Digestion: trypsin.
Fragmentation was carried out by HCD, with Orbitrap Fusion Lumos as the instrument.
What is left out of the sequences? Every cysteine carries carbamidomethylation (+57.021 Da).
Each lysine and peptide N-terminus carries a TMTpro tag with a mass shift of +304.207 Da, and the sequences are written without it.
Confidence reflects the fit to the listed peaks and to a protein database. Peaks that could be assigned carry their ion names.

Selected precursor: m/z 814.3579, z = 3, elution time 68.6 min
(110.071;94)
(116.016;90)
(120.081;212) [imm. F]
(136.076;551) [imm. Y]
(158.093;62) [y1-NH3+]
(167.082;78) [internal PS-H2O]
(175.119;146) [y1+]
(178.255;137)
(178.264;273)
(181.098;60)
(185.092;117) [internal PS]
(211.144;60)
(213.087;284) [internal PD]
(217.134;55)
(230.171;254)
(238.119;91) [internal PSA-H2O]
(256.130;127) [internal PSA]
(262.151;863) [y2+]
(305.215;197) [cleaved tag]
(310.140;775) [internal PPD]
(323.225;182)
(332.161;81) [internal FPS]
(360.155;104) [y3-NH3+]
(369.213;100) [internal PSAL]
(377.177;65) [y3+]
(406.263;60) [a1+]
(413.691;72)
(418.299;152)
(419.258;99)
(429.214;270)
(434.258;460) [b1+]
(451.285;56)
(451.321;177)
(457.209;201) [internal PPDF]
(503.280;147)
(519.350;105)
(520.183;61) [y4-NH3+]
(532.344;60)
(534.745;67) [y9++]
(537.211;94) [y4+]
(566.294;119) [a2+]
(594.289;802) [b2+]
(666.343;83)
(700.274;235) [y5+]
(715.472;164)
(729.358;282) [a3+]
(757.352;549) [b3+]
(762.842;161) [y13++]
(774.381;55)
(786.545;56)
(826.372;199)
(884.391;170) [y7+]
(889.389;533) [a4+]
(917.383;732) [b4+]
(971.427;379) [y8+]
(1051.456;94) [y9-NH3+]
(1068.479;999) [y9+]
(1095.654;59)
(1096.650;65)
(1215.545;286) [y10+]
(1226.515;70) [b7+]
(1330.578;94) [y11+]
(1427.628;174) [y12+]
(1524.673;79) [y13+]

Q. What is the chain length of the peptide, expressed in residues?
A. A total of 17 residues.

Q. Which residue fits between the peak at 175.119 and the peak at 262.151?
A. They sit 87.032 apart, and that matches serine (S) (residue mass 87.032).

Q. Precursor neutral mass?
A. Result 2440.052 Da; calc: (m/z − 1.00728) × 3.

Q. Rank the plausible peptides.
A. ECYCPPDFPSALYCDSR, 0.99